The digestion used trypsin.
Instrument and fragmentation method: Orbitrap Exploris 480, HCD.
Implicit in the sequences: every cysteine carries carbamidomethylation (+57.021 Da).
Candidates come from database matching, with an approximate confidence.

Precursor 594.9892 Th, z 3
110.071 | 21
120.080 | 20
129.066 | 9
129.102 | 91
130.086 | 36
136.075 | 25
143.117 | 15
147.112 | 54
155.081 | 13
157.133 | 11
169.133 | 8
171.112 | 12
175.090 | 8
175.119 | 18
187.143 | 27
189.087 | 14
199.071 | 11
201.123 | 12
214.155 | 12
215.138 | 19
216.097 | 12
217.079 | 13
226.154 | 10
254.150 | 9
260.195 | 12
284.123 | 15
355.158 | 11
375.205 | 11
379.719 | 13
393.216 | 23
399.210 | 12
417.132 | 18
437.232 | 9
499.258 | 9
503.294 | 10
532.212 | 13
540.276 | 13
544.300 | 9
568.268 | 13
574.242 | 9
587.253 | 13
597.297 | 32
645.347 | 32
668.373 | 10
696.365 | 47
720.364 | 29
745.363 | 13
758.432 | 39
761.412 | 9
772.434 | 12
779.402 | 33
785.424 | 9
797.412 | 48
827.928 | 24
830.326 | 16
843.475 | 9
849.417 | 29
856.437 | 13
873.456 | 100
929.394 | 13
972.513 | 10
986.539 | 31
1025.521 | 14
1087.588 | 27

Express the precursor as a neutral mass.
The m/z less the proton mass (1.00728), all multiplied by 3, is 1781.946 Da.

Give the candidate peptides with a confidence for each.
  KPGEAGGVTIDLNRPMK 0.99

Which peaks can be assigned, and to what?
129.066: int(AG), 129.102: y1-H2O, 130.086: y1-NH3, 147.112: y1, 155.081: int(PG), 187.143: int(TI-CO), 201.123: int(VT), 215.138: int(TI), 226.154: b2, 284.123: int(PGE), 355.158: int(PGEA), 375.205: y3, 379.719: y6²⁺, 399.210: b9²⁺, 437.232: y7²⁺, 499.258: int(DLNR), 540.276: b6, 544.300: y9²⁺, 597.297: b7, 645.347: y5, 668.373: a8, 696.365: b8, 758.432: y6, 779.402: y15²⁺, 797.412: b9, 827.928: y16²⁺, 856.437: y7-NH3, 873.456: y7, 986.539: y8, 1025.521: b11, 1087.588: y9

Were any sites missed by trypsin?
None present.

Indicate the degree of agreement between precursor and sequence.
Calc. m/z 594.9892, error 0.0 ppm.

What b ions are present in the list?
b2, b6, b7, b8, b9 and b11.

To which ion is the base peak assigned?
m/z 873.456 is due to y7, that is, the last 7 residues (DLNRPMK), charge 1+.